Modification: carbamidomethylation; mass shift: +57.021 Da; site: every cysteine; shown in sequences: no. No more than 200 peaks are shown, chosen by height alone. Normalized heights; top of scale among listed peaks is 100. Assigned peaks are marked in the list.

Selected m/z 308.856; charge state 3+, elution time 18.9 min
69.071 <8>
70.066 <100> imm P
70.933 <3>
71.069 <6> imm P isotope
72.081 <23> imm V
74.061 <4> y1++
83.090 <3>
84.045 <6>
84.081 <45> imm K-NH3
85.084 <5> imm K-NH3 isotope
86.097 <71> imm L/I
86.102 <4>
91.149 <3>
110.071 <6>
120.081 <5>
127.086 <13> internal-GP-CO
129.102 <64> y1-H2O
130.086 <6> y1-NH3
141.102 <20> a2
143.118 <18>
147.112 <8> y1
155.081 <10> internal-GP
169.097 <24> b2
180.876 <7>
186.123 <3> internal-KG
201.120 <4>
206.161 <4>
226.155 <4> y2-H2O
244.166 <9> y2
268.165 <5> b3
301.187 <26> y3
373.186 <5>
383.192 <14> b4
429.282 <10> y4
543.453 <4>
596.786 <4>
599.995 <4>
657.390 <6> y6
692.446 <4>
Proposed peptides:
  PAVDIKGPK: confident
Matched intensity: 84%; Backbone bonds with an ion: 7 of 8; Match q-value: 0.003; Protein: AHNAK nucleoprotein (Ahnak, E9Q616); Location: 1604-1612; Taxon: Mus musculus

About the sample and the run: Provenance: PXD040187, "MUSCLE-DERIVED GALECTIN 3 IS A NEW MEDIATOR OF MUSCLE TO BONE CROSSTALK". Source species: Mus musculus. Cell proteins acetone-precipitated, dissolved in urea, trypsin-digested, reduced with DTT, alkylated with IAA, C18 cleanup; C18 Hypersil Gold 90 min gradient; Q Exactive DDA top7, CID with ion-trap fragment spectra; spectral counting. Protease used: trypsin. The experiment used Q Exactive as its mass spectrometer.